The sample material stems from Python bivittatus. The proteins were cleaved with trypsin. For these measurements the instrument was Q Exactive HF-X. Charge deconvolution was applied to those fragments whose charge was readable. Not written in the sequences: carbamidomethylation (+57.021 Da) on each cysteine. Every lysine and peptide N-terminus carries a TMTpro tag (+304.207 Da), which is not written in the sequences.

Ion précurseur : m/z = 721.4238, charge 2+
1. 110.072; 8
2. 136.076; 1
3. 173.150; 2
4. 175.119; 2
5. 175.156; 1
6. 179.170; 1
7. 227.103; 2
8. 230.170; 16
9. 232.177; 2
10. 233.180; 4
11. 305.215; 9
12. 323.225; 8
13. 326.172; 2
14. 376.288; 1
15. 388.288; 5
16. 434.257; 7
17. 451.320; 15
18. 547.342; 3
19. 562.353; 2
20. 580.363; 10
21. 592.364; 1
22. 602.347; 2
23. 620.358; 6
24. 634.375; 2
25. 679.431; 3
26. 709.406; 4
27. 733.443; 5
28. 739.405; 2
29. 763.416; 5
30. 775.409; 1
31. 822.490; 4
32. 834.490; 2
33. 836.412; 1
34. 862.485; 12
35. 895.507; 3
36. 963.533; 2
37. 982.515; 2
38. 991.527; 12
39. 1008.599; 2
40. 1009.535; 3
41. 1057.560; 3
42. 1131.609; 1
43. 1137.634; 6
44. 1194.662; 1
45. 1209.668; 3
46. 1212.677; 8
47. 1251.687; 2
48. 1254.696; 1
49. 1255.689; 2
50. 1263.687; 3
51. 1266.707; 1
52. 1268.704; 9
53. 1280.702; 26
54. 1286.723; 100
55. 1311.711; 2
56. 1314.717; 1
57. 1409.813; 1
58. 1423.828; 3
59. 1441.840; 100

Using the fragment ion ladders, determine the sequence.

Since the precursor at m/z 721.4238 has charge 2+, its neutral mass is 1440.833 Da.

y series, reading in from the C-terminus, initial value water plus a proton (19.018):
y1 451.320: +432.302 = K(+304.21)
y2 580.363: +129.043 = E
y3 679.431: +99.068 = V
y5 895.507: +216.076 = maybe D + T, or E + S; order not shown
y6 1008.599: +113.092 = L/I
Step from the last y ion to MH+: 433.24 = E with the terminal +304.21

Stepping through the b ions from the N-terminus, beginning from a proton (1.007):
b1 434.257: +433.250 = E with the terminal +304.21
b2 547.342: +113.085 = L/I
b3 634.375: +87.033 = S
b4 763.416: +129.041 = E
b5 862.485: +99.069 = V
b6 991.527: +129.042 = E
MH+ less water exceeds the last b ion by 432.30, corresponding to K(+304.21)

ELSEVEK is the matched peptide, and its calculated mass is 1440.832 Da. The masses do not tell L from I, so that choice is not read from the ladders.

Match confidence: very strong, 99%
Fragment matches: 305.215 (whole tag); 434.257 (b1); 451.320 (y1); 547.342 (b2); 562.353 (y2-H2O); 580.363 (y2); 634.375 (b3); 679.431 (y3); 763.416 (b4); 834.490 (a5); 862.485 (b5); 895.507 (y5); 963.533 (a6); 991.527 (b6); 1008.599 (y6); 1441.840 (precursor)